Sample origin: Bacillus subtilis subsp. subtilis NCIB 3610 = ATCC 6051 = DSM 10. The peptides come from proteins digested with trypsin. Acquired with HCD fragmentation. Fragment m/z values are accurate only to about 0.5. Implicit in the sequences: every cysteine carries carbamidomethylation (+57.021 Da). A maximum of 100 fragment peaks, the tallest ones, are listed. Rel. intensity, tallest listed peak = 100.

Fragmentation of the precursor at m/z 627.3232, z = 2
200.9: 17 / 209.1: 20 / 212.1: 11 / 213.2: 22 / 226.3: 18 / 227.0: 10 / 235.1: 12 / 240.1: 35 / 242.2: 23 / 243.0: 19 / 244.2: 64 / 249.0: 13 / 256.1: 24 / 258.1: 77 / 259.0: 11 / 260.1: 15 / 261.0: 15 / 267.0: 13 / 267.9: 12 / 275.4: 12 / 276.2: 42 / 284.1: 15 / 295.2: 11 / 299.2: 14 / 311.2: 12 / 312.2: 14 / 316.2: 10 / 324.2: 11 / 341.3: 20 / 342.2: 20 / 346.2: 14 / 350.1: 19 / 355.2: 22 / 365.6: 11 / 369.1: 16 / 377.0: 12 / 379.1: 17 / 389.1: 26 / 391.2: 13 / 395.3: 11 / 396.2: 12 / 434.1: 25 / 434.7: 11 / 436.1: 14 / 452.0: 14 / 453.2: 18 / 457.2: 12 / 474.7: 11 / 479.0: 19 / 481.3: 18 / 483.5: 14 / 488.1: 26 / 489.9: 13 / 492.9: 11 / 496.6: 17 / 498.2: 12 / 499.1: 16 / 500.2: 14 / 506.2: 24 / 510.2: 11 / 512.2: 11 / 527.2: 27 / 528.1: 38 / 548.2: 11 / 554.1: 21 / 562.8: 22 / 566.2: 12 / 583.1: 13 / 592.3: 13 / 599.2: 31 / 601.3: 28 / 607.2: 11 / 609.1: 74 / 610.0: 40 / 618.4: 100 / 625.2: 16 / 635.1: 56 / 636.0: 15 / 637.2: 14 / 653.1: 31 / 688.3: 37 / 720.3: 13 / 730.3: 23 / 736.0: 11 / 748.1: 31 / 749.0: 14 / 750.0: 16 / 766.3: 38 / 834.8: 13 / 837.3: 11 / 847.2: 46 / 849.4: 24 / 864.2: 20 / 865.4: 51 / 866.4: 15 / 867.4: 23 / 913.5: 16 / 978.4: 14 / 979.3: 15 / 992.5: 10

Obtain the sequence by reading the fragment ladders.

Precursor (2+) at m/z 627.3232: neutral mass 1252.632 Da.

y-ion series, C-terminus onward, starting at 19.018 (water plus a proton):
y2 276.2: +257.2 = a gap (could be A + W, or C(+57.02) + P, or E + K/Q, or R + T, in either order)
y3 389.1: +112.9 = L/I
y5 601.3: +212.2 = a gap (could be D + P, or L/I + V, in either order)
y6 730.3: +129.0 = E
y7 867.4: +137.1 = H
Interval from the last y ion to the full peptide (MH+): 386.2 = unidentified residues

Here is the b series, read from the N-terminus and starting from a proton (1.007):
b2 200.9: +199.9 = a gap (could be A + E, or L/I + S, or T + V, in either order)
b3 258.1: +57.2 = G
b ion 653.1: +395.0 = unidentified residues
b ion 766.3: +113.2 = L/I
b ion 865.4: +99.1 = V
b ion 978.4: +113.0 = L/I
Remaining mass between the last b ion and MH+ - H2O: 257.2 = a gap (could be A + W, or C(+57.02) + P, or E + K/Q, or R + T, in either order)

Joining the ladders at b 258.1 and y 867.4: 129.1 = E

Reading, N- to C-terminus: (199.9 Da)GEHELVL(257.2 Da) (unresolved stretches are given as masses). L stands for leucine or isoleucine, which have the same mass.

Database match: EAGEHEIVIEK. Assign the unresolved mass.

199.9 = EA (calculated 200.080)
257.2 = EK (calculated 257.138)
Calculated mass 1252.630 Da; observed 1252.632 Da.

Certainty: very strong, 99%
Fragment annotation: 200.9 -> b2, 240.1 -> b3-18, 258.1 -> b3, 276.2 -> y2, 369.1 -> b4-18, 389.1 -> y3, 601.3 -> y5, 618.4 -> parent-18^2+, 635.1 -> b6-18, 636.0 -> b6-18 13C, 653.1 -> b6, 730.3 -> y6, 766.3 -> b7, 849.4 -> y7-18, 865.4 -> b8, 866.4 -> b8 13C, 867.4 -> y7, 978.4 -> b9